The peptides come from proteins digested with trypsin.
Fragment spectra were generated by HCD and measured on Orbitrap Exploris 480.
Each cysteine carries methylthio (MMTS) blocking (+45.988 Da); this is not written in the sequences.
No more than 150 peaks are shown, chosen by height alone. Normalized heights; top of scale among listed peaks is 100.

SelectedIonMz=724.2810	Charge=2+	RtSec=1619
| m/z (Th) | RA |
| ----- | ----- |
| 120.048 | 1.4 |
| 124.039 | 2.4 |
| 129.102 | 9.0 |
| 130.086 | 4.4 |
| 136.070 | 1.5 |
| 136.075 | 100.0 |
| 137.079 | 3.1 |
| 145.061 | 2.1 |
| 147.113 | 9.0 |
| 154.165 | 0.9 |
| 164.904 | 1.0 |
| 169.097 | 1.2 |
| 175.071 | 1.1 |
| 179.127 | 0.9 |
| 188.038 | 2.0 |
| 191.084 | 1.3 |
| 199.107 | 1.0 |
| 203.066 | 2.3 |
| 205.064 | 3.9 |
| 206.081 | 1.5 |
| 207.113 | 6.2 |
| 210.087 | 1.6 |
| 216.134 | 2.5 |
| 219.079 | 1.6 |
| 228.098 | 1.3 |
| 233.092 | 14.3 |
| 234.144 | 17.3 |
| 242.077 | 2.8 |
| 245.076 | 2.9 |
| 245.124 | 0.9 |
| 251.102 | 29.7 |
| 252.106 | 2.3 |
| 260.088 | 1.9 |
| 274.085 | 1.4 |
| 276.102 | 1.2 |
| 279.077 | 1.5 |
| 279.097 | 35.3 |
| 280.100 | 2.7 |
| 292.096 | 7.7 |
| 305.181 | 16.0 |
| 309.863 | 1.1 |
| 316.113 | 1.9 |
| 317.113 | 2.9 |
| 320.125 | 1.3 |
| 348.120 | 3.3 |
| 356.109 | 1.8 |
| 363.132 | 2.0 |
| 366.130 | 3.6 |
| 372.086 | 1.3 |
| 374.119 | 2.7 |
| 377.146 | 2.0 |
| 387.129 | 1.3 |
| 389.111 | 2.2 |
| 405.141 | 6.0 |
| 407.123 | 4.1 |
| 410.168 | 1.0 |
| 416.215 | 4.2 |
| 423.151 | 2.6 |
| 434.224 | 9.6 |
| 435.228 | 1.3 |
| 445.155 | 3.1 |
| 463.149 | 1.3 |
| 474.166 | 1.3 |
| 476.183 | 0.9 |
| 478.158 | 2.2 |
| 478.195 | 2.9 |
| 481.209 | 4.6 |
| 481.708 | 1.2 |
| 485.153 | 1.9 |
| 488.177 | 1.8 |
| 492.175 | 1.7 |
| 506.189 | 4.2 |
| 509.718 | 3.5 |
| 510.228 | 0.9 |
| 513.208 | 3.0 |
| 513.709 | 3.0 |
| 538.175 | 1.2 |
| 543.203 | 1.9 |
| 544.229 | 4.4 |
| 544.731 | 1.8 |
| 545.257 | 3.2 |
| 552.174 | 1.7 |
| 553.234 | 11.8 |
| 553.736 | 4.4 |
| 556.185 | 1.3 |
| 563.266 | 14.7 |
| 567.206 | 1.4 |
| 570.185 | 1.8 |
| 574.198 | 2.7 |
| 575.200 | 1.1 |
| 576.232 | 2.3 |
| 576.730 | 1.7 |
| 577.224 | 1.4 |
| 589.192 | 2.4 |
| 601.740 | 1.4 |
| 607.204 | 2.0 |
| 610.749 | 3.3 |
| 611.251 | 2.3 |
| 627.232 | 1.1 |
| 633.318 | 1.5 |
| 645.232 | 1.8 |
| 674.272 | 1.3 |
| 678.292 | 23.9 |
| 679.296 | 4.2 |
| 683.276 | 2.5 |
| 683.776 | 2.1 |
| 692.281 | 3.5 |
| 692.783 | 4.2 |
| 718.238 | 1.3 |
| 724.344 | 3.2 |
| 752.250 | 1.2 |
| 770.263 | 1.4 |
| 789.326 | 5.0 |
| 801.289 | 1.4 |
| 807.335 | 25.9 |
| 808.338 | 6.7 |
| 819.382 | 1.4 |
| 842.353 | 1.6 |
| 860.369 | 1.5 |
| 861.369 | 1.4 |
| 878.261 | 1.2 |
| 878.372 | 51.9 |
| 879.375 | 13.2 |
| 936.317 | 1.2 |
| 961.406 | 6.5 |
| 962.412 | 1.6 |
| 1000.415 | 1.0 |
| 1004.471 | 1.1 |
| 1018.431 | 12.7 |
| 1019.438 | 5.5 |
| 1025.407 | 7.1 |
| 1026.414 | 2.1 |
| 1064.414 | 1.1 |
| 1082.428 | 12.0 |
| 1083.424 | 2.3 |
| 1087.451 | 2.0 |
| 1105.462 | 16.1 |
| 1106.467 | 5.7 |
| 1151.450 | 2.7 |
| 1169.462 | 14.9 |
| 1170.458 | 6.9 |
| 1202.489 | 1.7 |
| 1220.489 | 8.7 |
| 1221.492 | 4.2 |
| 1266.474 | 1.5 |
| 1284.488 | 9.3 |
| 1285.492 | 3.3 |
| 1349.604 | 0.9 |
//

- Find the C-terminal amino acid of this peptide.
  K (lysine).

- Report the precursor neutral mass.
  1446.547 Da, obtained as 2 × (m/z − 1.00728).

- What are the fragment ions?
  147.113 y1; 234.144 y2; 305.181 y3; 434.224 y4; 563.266 y5; 678.292 y6; 807.335 y7; 878.372 y8; 1025.407 y9; 513.208 y9 2+; 1082.428 y10; 1169.462 y11; 1284.488 y12; 279.097 b2; 366.130 b3; 423.151 b4; 570.185 b5; 770.263 b7; 129.102 y1-H2O; 130.086 y1-NH3; 216.134 y2-H2O; 416.215 y4-H2O; 545.257 y5-H2O; 789.326 y7-H2O; 860.369 y8-H2O; 961.406 y9-CH4SO; 481.209 y9-CH4SO 2+; 1018.431 y10-CH4SO; 1064.414 y10-H2O; 1105.462 y11-CH4SO; 1151.450 y11-H2O; 576.232 y11-H2O 2+; 1220.489 y12-CH4SO; 1266.474 y12-H2O; 348.120 b3-H2O; 405.141 b4-H2O; 506.189 b5-CH4SO; 552.174 b5-H2O; 577.224 b6-CH4SO; 752.250 b7-H2O; 251.102 a2; 692.281 parent-CH4SO 2+; 145.061 int. SG; 175.071 int. DS-CO; 191.084 int. M[+15.9949]A-CO; 203.066 int. DS; 205.064 int. GM[+15.9949]; 219.079 int. M[+15.9949]A; 242.077 int. DSG-H2O; 245.076 int. ED; 260.088 int. DSG; 274.085 int. SGM[+15.9949]-H2O; 276.102 int. GM[+15.9949]A; 292.096 int. SGM[+15.9949]; 316.113 int. AED; 356.109 int. EDE-H2O; 363.132 int. SGM[+15.9949]A; 374.119 int. EDE; 407.123 int. DSGM[+15.9949]; 445.155 int. AEDE; 463.149 int. M[+15.9949]AED; 136.075 Imm-Y; 137.079 Imm-Y isotope; 252.106 a2 isotope; 280.100 b2 isotope; 435.228 y4 isotope; 481.708 y9-CH4SO 2+ isotope; 513.709 y9 2+ isotope; 576.730 y11-H2O 2+ isotope; 679.296 y6 isotope; 692.783 parent-CH4SO 2+ isotope; 808.338 y7 isotope; 861.369 y8-H2O isotope; 879.375 y8 isotope; 962.412 y9-CH4SO isotope; 1019.438 y10-CH4SO isotope; 1026.414 y9 isotope; 1083.424 y10 isotope; 1106.467 y11-CH4SO isotope; 1170.458 y11 isotope; 1221.492 y12-CH4SO isotope; 1285.492 y12 isotope

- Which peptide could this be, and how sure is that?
  #1 YDSGM[+15.9949]AEDEEASK - 99%

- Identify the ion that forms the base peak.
  The ion Imm-Y gives the peak at m/z 136.075; it corresponds to the immonium ion of tyrosine.